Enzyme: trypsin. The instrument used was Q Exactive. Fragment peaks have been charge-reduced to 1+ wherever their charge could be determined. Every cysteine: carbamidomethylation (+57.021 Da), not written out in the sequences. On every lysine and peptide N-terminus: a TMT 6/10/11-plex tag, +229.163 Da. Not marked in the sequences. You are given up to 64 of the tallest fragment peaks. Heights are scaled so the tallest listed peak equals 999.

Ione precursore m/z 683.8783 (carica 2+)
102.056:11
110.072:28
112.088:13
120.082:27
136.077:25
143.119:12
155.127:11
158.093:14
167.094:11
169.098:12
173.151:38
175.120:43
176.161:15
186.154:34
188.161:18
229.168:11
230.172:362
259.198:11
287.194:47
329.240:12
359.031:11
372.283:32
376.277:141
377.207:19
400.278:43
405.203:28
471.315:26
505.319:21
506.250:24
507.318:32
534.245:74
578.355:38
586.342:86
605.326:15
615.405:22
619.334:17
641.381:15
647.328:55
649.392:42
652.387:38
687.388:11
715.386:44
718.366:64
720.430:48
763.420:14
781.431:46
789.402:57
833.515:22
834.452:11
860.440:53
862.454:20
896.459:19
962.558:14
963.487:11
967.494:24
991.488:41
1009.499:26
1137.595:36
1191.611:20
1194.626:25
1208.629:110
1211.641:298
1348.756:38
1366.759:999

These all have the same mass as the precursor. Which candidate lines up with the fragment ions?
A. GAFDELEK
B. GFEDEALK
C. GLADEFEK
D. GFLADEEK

The peptide is GLADEFEK (C). Number of matched b and y ions: 5 for A, 3 for B, 13 for C and 5 for D.

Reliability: strong, 90%
Labelled peaks:
imm E	102.056
imm F	120.082
intact tag	230.172
a1	259.198
b1	287.194
a2	372.283
y1	376.277
b2	400.278
b3	471.315
y2	505.319
b4	586.342
y3	652.387
a5	687.388
b5	715.386
y4-H2O	763.420
y4	781.431
b6	862.454
y5	896.459
y6	967.494
b7	991.488
p	1366.759